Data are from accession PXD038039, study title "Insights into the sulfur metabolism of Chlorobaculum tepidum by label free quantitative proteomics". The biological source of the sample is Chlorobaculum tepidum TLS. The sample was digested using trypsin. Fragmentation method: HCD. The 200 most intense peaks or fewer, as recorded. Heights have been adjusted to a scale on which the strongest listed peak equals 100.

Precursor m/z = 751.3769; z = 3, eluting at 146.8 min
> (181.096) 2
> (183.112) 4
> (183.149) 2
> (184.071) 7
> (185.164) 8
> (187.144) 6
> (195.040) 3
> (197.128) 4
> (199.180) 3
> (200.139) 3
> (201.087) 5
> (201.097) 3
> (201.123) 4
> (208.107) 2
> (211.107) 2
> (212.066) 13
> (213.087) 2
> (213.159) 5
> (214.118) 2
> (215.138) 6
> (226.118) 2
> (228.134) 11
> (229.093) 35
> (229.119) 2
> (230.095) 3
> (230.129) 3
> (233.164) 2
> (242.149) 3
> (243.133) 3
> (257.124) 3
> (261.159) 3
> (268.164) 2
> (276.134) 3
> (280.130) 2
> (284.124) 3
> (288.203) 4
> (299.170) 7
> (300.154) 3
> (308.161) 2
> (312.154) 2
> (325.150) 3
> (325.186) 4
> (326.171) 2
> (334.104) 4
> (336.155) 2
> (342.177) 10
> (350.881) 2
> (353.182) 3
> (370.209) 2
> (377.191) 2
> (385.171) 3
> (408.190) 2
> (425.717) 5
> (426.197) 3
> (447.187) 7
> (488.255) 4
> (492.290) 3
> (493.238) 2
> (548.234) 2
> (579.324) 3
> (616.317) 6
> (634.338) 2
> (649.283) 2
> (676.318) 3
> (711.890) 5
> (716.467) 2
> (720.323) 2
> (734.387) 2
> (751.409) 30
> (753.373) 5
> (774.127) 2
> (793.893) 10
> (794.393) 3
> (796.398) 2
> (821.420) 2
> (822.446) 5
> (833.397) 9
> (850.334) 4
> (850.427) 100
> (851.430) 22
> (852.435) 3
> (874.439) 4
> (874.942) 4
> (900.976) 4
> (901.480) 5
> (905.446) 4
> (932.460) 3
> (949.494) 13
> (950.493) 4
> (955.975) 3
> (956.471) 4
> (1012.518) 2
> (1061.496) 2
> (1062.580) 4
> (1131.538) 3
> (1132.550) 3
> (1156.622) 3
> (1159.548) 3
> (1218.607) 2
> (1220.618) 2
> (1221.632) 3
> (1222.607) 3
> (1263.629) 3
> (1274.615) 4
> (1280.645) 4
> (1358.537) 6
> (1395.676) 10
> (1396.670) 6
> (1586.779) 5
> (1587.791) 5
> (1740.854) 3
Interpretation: NNLTAETIDW(+31.99)LVPHQANQR (confidence 0.90)
Calculated monoisotopic mass: 2251.0982 Da; Error: +4.8 ppm; Backbone bonds with an ion: 11 of 18
Explained peaks: 185.164 -> int LV-CO, 187.144 -> int LT-CO, 197.128 -> int VP, 200.139 -> int NL-CO, 201.087 -> int AE, 201.097 -> a2, 201.123 -> int ID-CO, 212.066 -> b2-NH3, 213.159 -> int LV, 215.138 -> int LT, 228.134 -> int NL, 229.093 -> b2, 229.119 -> int ID, 230.095 -> b2 iso1, 325.150 -> b3-NH3, 334.104 -> int DW(+31.99), 342.177 -> b3, 377.191 -> y6++, 425.717 -> y7++, 426.197 -> b4-NH3, 447.187 -> int IDW(+31.99), 488.255 -> y4, 548.234 -> int TIDW(+31.99), 616.317 -> y5, 676.318 -> int PHQANQ, 753.373 -> y6, 796.398 -> y13-H2O++, 833.397 -> y7-NH3, 850.427 -> y7, 851.430 -> y7 iso1, 852.435 -> y7 iso2, 905.446 -> y15++, 932.460 -> y8-NH3, 949.494 -> y8, 950.493 -> y8 iso1, 955.975 -> y16++, 956.471 -> y16++ iso1, 1012.518 -> y17++, 1062.580 -> y9, 1263.629 -> y10-NH3, 1280.645 -> y10, 1395.676 -> y11, 1396.670 -> y11 iso1